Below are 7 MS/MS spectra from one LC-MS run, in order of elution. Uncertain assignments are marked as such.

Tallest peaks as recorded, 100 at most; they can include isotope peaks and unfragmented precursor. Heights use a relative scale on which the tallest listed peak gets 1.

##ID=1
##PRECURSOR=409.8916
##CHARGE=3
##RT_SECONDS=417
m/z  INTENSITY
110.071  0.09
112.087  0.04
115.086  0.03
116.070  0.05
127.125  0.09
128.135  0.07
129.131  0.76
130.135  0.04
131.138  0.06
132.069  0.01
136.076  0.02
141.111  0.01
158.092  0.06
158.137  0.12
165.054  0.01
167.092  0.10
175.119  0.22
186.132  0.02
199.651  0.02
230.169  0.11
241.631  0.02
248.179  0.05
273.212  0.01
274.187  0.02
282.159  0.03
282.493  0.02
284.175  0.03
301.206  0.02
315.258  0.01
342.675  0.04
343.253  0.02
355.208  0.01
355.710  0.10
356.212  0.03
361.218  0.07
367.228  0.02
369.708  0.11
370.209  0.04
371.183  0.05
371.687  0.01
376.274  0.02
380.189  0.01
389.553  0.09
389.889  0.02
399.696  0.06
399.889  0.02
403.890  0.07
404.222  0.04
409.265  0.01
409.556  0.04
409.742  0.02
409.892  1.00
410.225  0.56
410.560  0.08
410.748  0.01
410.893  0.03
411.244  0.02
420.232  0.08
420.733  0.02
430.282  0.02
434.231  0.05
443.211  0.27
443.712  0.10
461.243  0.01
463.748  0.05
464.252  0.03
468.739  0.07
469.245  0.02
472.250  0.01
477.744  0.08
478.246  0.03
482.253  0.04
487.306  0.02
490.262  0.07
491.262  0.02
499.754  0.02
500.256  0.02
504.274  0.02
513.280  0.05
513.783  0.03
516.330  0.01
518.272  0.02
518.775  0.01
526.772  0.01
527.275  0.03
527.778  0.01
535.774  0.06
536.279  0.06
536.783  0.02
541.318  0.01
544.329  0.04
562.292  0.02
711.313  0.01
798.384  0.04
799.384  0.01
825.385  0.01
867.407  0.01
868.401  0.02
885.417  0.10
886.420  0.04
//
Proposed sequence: (+229.16)-ISGGH(+57.02)ESVR
Certainty: 90%
Modifications: a TMT 6/10/11-plex tag on the N-terminus and carbamidomethylation on H5; Error: -3.3 ppm; Share of listed intensity explained: 76%; Bond coverage: 8 of 8; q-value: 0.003; Residues the ladder does not order: none
Fragment ions:
ion	m/z
immonium H	110.07
immonium R-NH3	112.09
reporter ion	127.13
reporter ion	128.14
reporter ion	129.13
reporter ion	130.14
reporter ion	131.14
y_1-NH3	158.09
y_1	175.12
whole tag	230.17
y_2	274.19
a_1	315.26
y_5^2	342.68
b_1	343.25
y_3	361.22
b_5^2	369.71
b_5^2 isotope	370.21
y_6^2	371.18
y_6^2 isotope	371.69
y_7^2	399.70
precursor-H2O^3	403.89
precursor-H2O^3 isotope	404.22
precursor^3	409.89
precursor^3 isotope	410.23
precursor^3 2nd isotope	410.56
precursor^3 3rd isotope	410.89
b_2	430.28
b_6^2	434.23
y_8^2	443.21
y_8^2 isotope	443.71
b_7-H2O^2	468.74
b_7-H2O^2 isotope	469.25
y_4-H2O	472.25
b_7^2	477.74
b_7^2 isotope	478.25
b_3	487.31
y_4	490.26
y_4 isotope	491.26
a_4	516.33
b_8-H2O^2	518.27
b_8-H2O^2 isotope	518.78
b_8^2	527.28
b_8^2 isotope	527.78
b_4	544.33
y_7	798.38
y_7 isotope	799.38
y_8-H2O	867.41
y_8	885.42
y_8 isotope	886.42

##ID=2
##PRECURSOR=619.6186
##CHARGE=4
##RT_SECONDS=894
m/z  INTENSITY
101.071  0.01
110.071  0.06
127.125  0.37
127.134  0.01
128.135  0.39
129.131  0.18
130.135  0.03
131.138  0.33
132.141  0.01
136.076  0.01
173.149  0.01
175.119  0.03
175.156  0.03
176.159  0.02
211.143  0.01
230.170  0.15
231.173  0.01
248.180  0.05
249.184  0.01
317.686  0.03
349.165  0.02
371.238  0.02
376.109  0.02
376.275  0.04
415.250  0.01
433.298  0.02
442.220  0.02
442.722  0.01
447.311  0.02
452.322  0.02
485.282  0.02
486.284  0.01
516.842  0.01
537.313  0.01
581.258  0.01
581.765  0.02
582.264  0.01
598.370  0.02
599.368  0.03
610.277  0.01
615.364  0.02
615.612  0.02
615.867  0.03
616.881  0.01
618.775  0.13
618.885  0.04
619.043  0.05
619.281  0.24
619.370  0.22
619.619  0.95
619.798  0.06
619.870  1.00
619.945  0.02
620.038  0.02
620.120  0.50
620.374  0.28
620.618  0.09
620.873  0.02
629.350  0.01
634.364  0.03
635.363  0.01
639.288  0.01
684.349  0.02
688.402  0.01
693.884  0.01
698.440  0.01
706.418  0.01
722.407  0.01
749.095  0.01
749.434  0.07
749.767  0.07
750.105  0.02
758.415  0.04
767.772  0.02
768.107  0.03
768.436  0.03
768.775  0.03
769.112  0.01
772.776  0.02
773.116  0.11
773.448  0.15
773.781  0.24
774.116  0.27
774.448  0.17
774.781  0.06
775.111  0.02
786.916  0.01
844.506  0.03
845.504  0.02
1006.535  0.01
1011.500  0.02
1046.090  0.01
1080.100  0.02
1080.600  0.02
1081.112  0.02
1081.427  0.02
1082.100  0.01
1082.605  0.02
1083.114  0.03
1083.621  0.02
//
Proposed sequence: (+229.16)-EGVNK(+229.16)AE(+57.02)AEEIK(+229.16)GK(+229.16)
Certainty: 25%
Competing matches: (+229.16)-EGVNK(+229.16)AEAEE(+57.02)IK(+229.16)GK(+229.16), probability 10%
Localization is not certain.
Fragment ions for the first candidate:
ion	m/z
reporter ion	127.13
reporter ion	127.13
reporter ion	128.14
reporter ion	129.13
reporter ion	130.14
reporter ion	131.14
reporter ion isotope	132.14
whole tag	230.17
whole tag isotope	231.17
y_1	376.28
y_2	433.30
y_4^2	452.32
y_5^2	516.84
precursor-NH3^4	615.36
precursor-NH3^4 isotope	615.61
precursor-NH3^4 2nd isotope	615.87
y_7^2	616.88
precursor^4	619.62
precursor^4 isotope	619.87
precursor^4 2nd isotope	620.12
precursor^4 3rd isotope	620.37
b_4	629.35
y_13^3	706.42
b_10^2	786.92

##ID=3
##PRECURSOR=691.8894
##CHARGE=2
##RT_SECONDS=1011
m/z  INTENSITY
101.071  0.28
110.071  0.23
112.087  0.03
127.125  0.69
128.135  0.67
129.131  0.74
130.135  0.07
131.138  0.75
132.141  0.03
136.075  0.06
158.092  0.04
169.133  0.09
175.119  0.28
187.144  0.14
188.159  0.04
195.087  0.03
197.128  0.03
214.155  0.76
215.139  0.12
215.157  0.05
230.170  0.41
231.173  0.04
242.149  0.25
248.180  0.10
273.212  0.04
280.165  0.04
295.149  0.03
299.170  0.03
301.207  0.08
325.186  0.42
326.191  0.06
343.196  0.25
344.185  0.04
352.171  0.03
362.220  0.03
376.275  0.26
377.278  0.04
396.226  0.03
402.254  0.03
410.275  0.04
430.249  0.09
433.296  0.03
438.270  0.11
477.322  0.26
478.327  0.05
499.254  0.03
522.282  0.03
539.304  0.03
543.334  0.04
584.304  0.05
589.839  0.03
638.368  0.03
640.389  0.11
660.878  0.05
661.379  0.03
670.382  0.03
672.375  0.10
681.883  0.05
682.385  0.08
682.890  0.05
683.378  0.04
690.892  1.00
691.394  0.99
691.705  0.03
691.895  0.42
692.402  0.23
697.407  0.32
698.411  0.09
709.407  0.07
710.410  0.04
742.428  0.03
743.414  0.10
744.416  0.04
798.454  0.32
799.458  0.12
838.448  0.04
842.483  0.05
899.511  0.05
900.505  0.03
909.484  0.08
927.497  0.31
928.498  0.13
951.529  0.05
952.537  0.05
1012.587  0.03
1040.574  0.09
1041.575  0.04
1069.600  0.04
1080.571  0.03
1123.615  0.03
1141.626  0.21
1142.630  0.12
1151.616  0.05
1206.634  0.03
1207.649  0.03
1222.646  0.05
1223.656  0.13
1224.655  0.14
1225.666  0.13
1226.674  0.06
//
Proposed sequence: (+229.16)-AELEAVGLGHR via the M+2 peak
Certainty: 90%
Modifications: a TMT 6/10/11-plex tag on the N-terminus; Share of listed intensity explained: 55%; Bond coverage: 10 of 10; Residues the ladder does not order: none
Fragment ions:
ion	m/z
immonium H	110.07
immonium R-NH3	112.09
reporter ion	127.13
reporter ion	128.14
reporter ion	129.13
reporter ion	130.14
reporter ion	131.14
reporter ion isotope	132.14
y_1-NH3	158.09
y_1	175.12
whole tag	230.17
whole tag isotope	231.17
a_1	273.21
y_2-NH3	295.15
b_1	301.21
y_3-NH3	352.17
a_2	402.25
b_2	430.25
y_5-NH3	522.28
y_5	539.30
b_3	543.33
y_6	638.37
b_4	672.38
precursor-H2O^2	681.88
precursor-NH3^2	682.39
precursor-NH3^2 isotope	682.89
precursor^2	690.89
precursor^2 isotope	691.39
precursor^2 2nd isotope	691.90
precursor^2 3rd isotope	692.40
y_7	709.41
y_7 isotope	710.41
b_5	743.41
b_5 isotope	744.42
y_8	838.45
b_6	842.48
b_7	899.51
y_9	951.53
y_9 isotope	952.54
b_8	1012.59
b_9	1069.60
y_10	1080.57

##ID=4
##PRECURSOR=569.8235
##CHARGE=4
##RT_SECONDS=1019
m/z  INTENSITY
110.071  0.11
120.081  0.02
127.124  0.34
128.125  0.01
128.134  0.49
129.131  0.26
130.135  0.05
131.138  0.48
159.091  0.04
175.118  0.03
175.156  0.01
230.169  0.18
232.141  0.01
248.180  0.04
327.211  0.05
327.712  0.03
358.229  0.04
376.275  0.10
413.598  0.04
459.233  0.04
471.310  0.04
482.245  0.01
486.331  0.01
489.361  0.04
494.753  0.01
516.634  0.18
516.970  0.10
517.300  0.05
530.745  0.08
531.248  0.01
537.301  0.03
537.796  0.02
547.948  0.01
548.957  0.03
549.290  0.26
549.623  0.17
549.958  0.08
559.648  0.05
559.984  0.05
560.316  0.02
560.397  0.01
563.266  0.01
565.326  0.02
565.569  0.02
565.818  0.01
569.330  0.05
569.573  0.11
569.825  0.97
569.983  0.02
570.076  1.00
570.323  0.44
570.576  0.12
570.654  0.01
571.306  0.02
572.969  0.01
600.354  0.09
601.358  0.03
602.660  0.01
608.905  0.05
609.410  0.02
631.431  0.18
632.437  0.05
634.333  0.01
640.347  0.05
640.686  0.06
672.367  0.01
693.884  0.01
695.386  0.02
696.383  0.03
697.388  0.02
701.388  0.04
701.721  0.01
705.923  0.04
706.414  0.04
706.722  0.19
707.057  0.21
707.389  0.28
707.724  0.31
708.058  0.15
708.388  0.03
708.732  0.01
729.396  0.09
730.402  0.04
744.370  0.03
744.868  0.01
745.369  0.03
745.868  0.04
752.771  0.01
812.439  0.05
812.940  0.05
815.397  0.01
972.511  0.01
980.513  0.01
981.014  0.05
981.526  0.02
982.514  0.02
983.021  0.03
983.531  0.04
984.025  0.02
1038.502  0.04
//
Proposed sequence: (+229.16)-QLEEHGDK(+229.16)IDAALK(+229.16) + a sodium ion in place of a proton (+21.982 Da) (site open)
Certainty: 90%
Fragment ions:
ion	m/z
immonium H	110.07
reporter ion	127.12
reporter ion	128.13
reporter ion	128.13
reporter ion	129.13
reporter ion	130.14
reporter ion	131.14
whole tag	230.17
b_1	358.23
y_1	376.28
b_2	471.31
y_2	489.36
y_10^3	516.63
y_10^3 isotope	516.97
y_10^3 2nd isotope	517.30
b_7^2	530.75
b_7^2 isotope	531.25
b_10^3	549.29
b_10^3 isotope	549.62
b_10^3 2nd isotope	549.96
y_11^3	559.65
y_11^3 isotope	559.98
y_11^3 2nd isotope	560.32
y_3	560.40
precursor-H2O^4	565.33
precursor-NH3^4	565.57
precursor-NH3^4 isotope	565.82
precursor^4	569.83
precursor^4 isotope	570.08
precursor^4 2nd isotope	570.32
precursor^4 3rd isotope	570.58
b_11^3	572.97
b_3	600.35
b_3 isotope	601.36
y_12^3	602.66
y_7^2	608.91
y_7^2 isotope	609.41
y_4	631.43
y_4 isotope	632.44
b_13^3	634.33
y_9^2	705.92
b_4	729.40
b_4 isotope	730.40

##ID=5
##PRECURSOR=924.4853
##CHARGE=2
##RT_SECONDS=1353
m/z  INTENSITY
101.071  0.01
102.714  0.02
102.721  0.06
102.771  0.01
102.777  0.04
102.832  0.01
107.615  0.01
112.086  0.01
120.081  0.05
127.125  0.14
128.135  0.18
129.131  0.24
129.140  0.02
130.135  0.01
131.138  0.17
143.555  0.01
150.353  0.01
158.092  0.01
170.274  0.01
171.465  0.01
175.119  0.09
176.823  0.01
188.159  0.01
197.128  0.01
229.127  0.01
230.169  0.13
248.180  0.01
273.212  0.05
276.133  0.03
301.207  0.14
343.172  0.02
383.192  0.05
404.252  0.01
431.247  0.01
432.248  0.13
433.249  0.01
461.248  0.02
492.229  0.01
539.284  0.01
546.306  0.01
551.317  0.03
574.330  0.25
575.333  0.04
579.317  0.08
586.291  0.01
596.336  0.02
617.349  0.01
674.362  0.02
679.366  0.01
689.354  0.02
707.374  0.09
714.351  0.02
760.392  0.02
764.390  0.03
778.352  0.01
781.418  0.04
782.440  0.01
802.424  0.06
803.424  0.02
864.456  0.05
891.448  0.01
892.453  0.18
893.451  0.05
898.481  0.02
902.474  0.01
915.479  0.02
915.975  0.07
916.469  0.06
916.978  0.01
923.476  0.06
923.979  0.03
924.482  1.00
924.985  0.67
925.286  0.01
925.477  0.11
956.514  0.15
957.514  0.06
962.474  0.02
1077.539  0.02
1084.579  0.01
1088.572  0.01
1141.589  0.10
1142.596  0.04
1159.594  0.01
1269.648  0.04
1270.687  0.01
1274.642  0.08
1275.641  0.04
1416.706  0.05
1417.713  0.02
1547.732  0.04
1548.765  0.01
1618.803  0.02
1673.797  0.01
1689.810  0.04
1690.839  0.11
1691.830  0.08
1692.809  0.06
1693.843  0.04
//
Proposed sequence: (+229.16)-AMFQGQPVADLTNAR
Certainty: 99%
Modifications: a TMT 6/10/11-plex tag on the N-terminus; Error: -0.1 ppm; Share of listed intensity explained: 80%; Bond coverage: 11 of 14; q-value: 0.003; Peptide ends: one end was not made by the enzyme; Residues the ladder does not order: P7-V8, T12-A14
Fragment ions:
ion	m/z
immonium Q	101.07
immonium R-NH3	112.09
immonium F	120.08
reporter ion	127.13
reporter ion	128.14
reporter ion	129.13
reporter ion	129.14
reporter ion	130.14
reporter ion	131.14
y_1-NH3	158.09
y_1	175.12
internal PV	197.13
y_2-NH3	229.13
whole tag	230.17
a_1	273.21
internal FQ	276.13
b_1	301.21
y_3-NH3	343.17
internal PVAD	383.19
a_2	404.25
b_2	432.25
b_2 isotope	433.25
y_4	461.25
a_3	551.32
y_5	574.33
y_5 isotope	575.33
b_3	579.32
y_6	689.35
b_4	707.37
y_7	760.39
b_5	764.39
a_6	864.46
b_6	892.45
b_6 isotope	893.45
precursor-H2O^2	915.48
precursor-NH3^2	915.98
precursor-NH3^2 isotope	916.47
precursor-NH3^2 2nd isotope	916.98
precursor^2	924.48
precursor^2 isotope	924.99
y_9	956.51
y_9 isotope	957.51
y_10	1084.58
b_8	1088.57
y_11	1141.59
y_11 isotope	1142.60
b_9	1159.59
y_12	1269.65
b_10	1274.64
b_10 isotope	1275.64
y_13	1416.71
y_13 isotope	1417.71

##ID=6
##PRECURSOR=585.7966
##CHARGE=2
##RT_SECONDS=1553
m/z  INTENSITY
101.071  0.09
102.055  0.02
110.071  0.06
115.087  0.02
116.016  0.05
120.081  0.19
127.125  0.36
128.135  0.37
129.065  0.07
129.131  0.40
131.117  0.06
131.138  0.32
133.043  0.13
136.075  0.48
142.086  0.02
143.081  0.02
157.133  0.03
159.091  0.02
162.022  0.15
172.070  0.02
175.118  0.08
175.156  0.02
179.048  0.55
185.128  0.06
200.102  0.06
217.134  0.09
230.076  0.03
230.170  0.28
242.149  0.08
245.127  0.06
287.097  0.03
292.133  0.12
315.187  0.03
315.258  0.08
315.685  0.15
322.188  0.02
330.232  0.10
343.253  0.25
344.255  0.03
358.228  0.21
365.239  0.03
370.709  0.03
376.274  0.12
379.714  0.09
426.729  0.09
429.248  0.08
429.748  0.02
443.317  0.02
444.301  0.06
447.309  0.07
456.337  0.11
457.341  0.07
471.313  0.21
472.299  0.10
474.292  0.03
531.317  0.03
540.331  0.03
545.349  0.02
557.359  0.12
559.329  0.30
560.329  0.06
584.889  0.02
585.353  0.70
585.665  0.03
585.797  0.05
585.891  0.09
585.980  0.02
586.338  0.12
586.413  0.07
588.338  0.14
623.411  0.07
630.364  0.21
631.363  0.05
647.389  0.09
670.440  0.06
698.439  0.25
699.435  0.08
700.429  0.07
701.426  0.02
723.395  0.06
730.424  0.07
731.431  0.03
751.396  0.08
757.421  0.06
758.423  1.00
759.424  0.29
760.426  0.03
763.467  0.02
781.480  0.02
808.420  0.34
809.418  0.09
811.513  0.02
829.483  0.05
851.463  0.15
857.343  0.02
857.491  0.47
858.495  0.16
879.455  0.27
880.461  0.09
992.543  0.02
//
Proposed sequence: (+229.16)-LMGGYGALC(+57.02)
Certainty: 99%
Modifications: a TMT 6/10/11-plex tag on the N-terminus and carbamidomethylation on C9; Error: +0.9 ppm; Share of listed intensity explained: 38%; Bond coverage: 8 of 8; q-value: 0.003; Peptide ends: one end was not made by the enzyme; Residues the ladder does not order: none
Fragment ions:
ion	m/z
reporter ion	127.13
reporter ion	128.14
reporter ion	129.13
reporter ion	131.14
immonium C(cam)	133.04
immonium Y	136.08
y_1	179.05
whole tag	230.17
internal GAL	242.15
y_2	292.13
a_1	315.26
b_1	343.25
b_1 isotope	344.26
b_2	474.29
b_3	531.32
precursor^2	585.80
b_4	588.34
b_5	751.40
b_6	808.42
b_6 isotope	809.42
a_7	851.46
b_7	879.46
b_7 isotope	880.46
b_8	992.54

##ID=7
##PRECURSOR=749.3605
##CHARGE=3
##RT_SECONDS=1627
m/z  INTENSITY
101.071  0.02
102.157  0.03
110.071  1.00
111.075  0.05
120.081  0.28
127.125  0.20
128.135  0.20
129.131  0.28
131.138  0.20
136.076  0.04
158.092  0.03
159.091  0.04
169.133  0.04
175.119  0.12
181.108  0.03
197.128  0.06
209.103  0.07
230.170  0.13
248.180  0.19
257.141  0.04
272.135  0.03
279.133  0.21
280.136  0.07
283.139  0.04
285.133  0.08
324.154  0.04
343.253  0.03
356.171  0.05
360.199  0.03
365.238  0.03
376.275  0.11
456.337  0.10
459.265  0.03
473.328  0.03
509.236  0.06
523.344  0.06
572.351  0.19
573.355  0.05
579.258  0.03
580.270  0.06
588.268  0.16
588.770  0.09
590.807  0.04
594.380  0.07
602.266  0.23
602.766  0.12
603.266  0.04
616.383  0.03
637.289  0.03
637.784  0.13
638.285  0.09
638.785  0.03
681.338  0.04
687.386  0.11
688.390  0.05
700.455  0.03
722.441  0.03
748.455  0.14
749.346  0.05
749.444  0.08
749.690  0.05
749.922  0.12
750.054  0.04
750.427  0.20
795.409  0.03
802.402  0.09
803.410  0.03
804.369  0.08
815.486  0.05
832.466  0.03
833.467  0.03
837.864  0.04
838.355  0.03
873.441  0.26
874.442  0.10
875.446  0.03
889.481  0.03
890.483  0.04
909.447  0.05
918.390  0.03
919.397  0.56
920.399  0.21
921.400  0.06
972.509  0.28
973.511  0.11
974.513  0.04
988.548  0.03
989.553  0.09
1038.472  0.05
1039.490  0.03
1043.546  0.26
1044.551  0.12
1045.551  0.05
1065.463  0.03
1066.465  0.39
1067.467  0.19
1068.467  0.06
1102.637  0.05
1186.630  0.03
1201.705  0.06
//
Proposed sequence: (+229.16)-Q(-17.03)NSFDDFHAVADDLVANR
Certainty: 60%
Competing matches: (+229.16)-QN(-17.03)SFDDFHAVADDLVANR, probability 10%
Localization is not certain.
Fragment ions for the first candidate:
ion	m/z
immonium H	110.07
immonium H isotope	111.08
immonium F	120.08
reporter ion	127.13
reporter ion	128.14
reporter ion	129.13
reporter ion	131.14
y_1-NH3	158.09
y_1	175.12
internal HA-CO	181.11
internal HA	209.10
whole tag	230.17
internal FH-CO	257.14
y_2-NH3	272.14
internal FH	285.13
internal FHA	356.17
y_3	360.20
y_4	459.27
y_5	572.35
y_5 isotope	573.36
y_11^2	590.81
b_8^2	602.27
b_8^2 isotope	602.77
b_8^2 2nd isotope	603.27
b_9^2	637.78
b_9^2 isotope	638.29
b_9^2 2nd isotope	638.79
y_7	802.40
y_7 isotope	803.41
b_5	804.37
b_13^2	837.86
y_8	873.44
y_8 isotope	874.44
y_8 2nd isotope	875.45
b_6	919.40
b_6 isotope	920.40
b_6 2nd isotope	921.40
y_9	972.51
y_9 isotope	973.51
y_9 2nd isotope	974.51
a_7	1038.47
y_10	1043.55
y_10 isotope	1044.55
y_10 2nd isotope	1045.55
b_7	1066.47
b_7 isotope	1067.47
b_7 2nd isotope	1068.47

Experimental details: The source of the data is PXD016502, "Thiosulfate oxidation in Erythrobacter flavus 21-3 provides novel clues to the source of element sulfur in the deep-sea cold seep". The sample was taken from Qipengyuania flava. The study asks how the cold-seep bacterium Erythrobacter flavus 21-3, which lacks the Sox complex, oxidises thiosulfate and makes zero-valent sulfur. TMT proteomics compared cells grown in 2216E medium with or without 40 mM thiosulfate, harvested at 18 h and 36 h, in three biological replicates. Candidate genes were then tested with knockout mutants. Cells lysed in 8 M urea with sonication, reduced, alkylated and digested with trypsin; TMT labelled; high-pH reversed-phase fractionation into 18 fractions; nanoLC-MS/MS on a Q Exactive Plus with an EASY-nLC 1000. Recorded for this sample: strain: 21-3; genome: CP032228; material: cells; genotype: wild type; medium: 2216E marine broth in artificial seawater. Enzyme: trypsin. Fragment spectra were generated by HCD and measured on Q Exactive Plus.